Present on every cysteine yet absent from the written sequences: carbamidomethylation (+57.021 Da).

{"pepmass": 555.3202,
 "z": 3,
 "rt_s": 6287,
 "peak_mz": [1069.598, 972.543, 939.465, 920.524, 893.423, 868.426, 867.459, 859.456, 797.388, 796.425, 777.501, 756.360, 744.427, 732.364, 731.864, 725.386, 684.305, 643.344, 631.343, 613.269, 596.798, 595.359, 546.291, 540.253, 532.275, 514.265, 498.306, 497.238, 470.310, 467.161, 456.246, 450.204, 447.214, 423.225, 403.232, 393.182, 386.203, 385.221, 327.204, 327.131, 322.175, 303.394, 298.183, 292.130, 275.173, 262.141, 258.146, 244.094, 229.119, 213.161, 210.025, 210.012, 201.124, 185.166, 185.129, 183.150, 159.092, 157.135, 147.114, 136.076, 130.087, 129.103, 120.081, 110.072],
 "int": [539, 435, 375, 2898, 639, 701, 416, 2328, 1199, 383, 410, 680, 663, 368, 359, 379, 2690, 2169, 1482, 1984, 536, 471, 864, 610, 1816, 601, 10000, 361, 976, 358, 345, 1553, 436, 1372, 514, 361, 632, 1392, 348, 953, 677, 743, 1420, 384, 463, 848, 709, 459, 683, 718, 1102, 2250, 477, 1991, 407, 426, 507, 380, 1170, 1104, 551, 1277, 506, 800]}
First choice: REVLPPIDLVEQQK
Confidence in the match: very high, 99%
Other candidates: none
Monoisotopic mass: 1662.9305 Da
Error: +5.0 ppm
Matched intensity: 50%
Bonds covered: 11 of 13
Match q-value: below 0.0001
Taxon: Drosophila melanogaster
Residues whose order the peaks leave open: R1-V3
Assigned peaks: 129.103 [y1-H2O], 130.087 [y1-NH3], 147.114 [y1], 201.124 [internal EV-CO], 229.119 [internal EV], 258.146 [y2-NH3], 275.173 [y2], 298.183 [b5²⁺], 385.221 [b3], 386.203 [y3-NH3], 403.232 [y3], 423.225 [internal PPID], 470.310 [a4], 498.306 [b4], 514.265 [y4-H2O], 532.275 [y4], 595.359 [b5], 631.343 [y5], 744.427 [y6], 859.456 [y7], 920.524 [b8], 972.543 [y8], 1069.598 [y9]
Probably co-isolated: VINEPTAAALAYGMDK [z=3] - 213.161 [b2], 262.141 [y2], 327.204 [b3], 393.182 [y3], 450.204 [y4], 456.246 [b4], 613.269 [y5], 684.305 [y6], 725.386 [b7], 796.425 [b8], 797.388 [y7], 867.459 [b9], 868.426 [y8], 939.465 [y9]

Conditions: Sampled organism(s): Drosophila melanogaster. For digestion, trypsin was used. The method of fragmentation was HCD.